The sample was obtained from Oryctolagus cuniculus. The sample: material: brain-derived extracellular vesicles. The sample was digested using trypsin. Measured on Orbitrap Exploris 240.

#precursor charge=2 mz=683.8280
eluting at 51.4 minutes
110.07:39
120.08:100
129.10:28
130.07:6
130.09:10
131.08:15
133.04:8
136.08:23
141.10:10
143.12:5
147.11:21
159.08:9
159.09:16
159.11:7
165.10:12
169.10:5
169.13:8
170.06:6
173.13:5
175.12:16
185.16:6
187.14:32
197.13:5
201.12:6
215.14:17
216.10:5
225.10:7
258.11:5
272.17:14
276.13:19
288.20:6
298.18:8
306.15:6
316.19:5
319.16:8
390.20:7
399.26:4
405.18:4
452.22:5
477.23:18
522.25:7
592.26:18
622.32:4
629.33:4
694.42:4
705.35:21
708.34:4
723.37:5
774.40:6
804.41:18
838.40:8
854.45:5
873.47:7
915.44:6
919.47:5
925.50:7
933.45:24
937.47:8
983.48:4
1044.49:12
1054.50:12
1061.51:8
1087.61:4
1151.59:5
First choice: SAFQEVLDSAGDK, 0.99
PTMs: none | Calculated mass: 1365.6412 Da | Precursor error: +0.2 ppm | Explained intensity: 50% | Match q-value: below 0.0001 | Protein's organism: Oryctolagus cuniculus | Measured neutral mass: 1365.641 Da
Ions assigned: 120.08 F immonium | 129.10 y1-H2O | 933.45 y9 | 147.11 y1 | 705.35 y7 | 276.13 FQ internal | 477.23 y5 | 804.41 y8 | 592.26 y6 | 131.08 a2 | 1044.49 y10-NH3 | 130.09 y1-NH3 | 159.08 b2 | 319.16 y3 | 1061.51 y10 | 390.20 y4 | 522.25 y10-H2O(2+) | 306.15 b3 | 915.44 y9-H2O | 258.11 QE internal | 216.10 SAG internal | 405.18 FQE internal